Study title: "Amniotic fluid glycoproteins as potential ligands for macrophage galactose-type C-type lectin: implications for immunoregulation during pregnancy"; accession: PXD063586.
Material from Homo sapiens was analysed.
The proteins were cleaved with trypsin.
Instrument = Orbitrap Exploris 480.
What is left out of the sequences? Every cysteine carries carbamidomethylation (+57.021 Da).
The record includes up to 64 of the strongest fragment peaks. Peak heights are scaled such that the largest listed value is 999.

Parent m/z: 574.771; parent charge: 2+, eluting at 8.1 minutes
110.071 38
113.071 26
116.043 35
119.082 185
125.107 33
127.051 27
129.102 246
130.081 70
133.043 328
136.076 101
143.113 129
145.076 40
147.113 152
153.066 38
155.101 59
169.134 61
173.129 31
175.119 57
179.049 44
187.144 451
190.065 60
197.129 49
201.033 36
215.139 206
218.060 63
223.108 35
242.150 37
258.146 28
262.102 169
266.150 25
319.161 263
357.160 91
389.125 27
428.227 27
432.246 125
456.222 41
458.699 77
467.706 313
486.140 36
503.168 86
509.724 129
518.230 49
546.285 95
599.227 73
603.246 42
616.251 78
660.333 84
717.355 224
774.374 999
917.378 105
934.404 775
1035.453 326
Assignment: ITCGGNNIGS[Formyl]K
Estimated confidence: 90%
Modified residues: formylation on S10; Share of listed intensity explained: 74%; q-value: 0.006; Order not fixed by the main ion series: G9-S10
Ion assignments: y1-H2O (129.102); imm C(cam) (133.043); y1 (147.113); a2 (187.144); int. CG-CO (190.065); b2-H2O (197.129); b2 (215.139); int. CG (218.060); y3 (319.161); b3-H2O (357.160); int. CGGN (389.125); y4 (432.246); y9-H2O 2+ (458.699); y9 2+ (467.706); y10 2+ (518.230); y5 (546.285); y6 (660.333); y7 (717.355); y8 (774.374); y9-NH3 (917.378); y9 (934.404); y10 (1035.453)